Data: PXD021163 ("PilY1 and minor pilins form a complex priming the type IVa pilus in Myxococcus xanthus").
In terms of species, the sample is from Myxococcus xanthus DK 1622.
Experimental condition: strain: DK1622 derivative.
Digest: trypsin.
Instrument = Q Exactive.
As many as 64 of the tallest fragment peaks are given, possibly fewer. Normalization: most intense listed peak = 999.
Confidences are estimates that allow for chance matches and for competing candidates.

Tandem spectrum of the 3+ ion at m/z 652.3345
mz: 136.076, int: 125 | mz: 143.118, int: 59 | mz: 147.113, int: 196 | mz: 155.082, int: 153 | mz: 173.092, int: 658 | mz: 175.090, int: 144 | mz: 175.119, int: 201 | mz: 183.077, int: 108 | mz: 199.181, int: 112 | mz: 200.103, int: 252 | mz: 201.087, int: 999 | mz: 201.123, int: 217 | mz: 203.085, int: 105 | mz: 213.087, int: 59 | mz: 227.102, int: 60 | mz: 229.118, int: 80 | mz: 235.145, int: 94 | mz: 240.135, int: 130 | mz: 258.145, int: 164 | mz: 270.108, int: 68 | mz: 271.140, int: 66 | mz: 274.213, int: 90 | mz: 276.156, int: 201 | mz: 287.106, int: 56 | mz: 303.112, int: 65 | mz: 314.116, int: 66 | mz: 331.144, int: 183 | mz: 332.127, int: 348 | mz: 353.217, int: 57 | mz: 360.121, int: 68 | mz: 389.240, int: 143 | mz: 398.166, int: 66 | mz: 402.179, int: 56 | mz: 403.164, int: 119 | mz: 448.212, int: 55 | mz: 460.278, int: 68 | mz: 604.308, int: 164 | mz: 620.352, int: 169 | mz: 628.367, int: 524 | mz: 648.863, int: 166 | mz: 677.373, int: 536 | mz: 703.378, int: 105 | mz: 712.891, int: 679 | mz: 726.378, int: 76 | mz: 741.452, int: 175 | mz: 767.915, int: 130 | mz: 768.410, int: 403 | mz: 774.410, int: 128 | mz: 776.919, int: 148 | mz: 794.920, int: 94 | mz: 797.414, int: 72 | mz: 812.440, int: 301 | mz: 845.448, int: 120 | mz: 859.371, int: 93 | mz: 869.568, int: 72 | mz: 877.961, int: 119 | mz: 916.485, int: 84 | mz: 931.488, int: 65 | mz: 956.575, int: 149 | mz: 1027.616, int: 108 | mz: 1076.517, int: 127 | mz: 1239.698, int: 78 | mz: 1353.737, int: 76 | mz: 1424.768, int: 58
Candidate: AEMAQAGGPDASKLPAALEK
Confidence in the match: 99%
Mods: none
Chemical formula: C83H139N23O29S
Calculated mass: 1953.9830 Da
Precursor error: -0.7 ppm
Backbone bonds with an ion: 15 of 19
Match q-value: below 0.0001
Protein match: Alanine--tRNA ligase (alaS, Q1D084)
Taxon: Myxococcus xanthus
Observed mass: 1953.982 Da
Stretches of unproven order: A1-E2, P9-D10, S12-K13, P15-A16
Labelled peaks: b2 201.087; y15(2+) 712.891; a2 173.092; y14(2+) 677.373; y6 628.367; y16-17(2+) 768.410; b3 332.127; y17(2+) 812.440; int. AQ 200.103; y2 276.156; y1 147.113; int. MAQ 331.144; y7 741.452; y12(2+) 620.352; y13(2+) 648.863; y2-18 258.145; int. GP 155.082; y9 956.575; y16(2+) 776.919; int. MA-28 175.090; y3 389.240; int. PAA 240.135; y16-18(2+) 767.915; b4 403.164; y18(2+) 877.961; b2-18 183.077; y10 1027.616; int. MA 203.085; y12 1239.698; y14 1353.737; y4 460.278; int. GPD 270.108; int. AQA 271.140; b3-18 314.116; int. PD 213.087; y15 1424.768; int. LPAA 353.217; int. MAQA 402.179